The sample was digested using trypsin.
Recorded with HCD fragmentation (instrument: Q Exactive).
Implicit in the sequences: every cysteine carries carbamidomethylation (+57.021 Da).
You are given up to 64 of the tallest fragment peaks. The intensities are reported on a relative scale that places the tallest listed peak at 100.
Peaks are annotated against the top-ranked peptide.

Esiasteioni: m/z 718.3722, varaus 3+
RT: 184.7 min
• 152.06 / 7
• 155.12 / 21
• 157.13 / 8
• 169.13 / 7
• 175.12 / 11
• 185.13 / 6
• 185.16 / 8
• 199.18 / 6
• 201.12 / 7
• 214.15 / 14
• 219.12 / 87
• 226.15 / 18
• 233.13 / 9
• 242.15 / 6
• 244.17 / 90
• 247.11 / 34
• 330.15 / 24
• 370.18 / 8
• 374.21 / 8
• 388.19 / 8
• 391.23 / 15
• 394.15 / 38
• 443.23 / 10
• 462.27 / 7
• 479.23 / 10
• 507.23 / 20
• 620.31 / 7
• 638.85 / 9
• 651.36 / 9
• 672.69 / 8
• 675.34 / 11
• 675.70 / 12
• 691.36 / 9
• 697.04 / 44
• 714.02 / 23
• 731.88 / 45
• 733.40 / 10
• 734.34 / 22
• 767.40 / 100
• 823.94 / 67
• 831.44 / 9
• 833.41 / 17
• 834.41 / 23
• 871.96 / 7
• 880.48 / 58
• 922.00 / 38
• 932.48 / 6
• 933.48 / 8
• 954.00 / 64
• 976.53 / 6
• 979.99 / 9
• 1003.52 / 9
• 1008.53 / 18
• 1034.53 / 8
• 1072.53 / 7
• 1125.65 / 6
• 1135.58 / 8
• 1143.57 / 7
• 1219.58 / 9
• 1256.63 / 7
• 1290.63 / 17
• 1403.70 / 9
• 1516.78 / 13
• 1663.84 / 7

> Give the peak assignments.
y(14)^2+	767.40
y(2)	244.17
a(2)	219.12
y(15)^2+	823.94
y(17)^2+	954.00
y(16)^2+	880.48
y(13)^2+	731.88
precursor-64^3+	697.04
b(3)	394.15
y(17)-64^2+	922.00
b(2)	247.11
b(3)-64	330.15
b(4)	507.23
y(2)-18	226.15
y(3)	391.23
b(4)-64	443.23
a(4)	479.23
y(18)^2+	1003.52
y(11)^2+	638.85
internal LA-28	157.13
y(3)-17	374.21
b(5)	620.31
internal SI	201.12
y(4)	462.27
internal LAG	242.15
internal LA	185.13

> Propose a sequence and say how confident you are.
M[Oxidation]VM[Oxidation]LLAGEESIRDTIAFPK, confident, 99%

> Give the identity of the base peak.
The peak at m/z 767.40 comes from y(14)^2+, that is, the last 14 residues (AGEESIRDTIAFPK), charge 2+.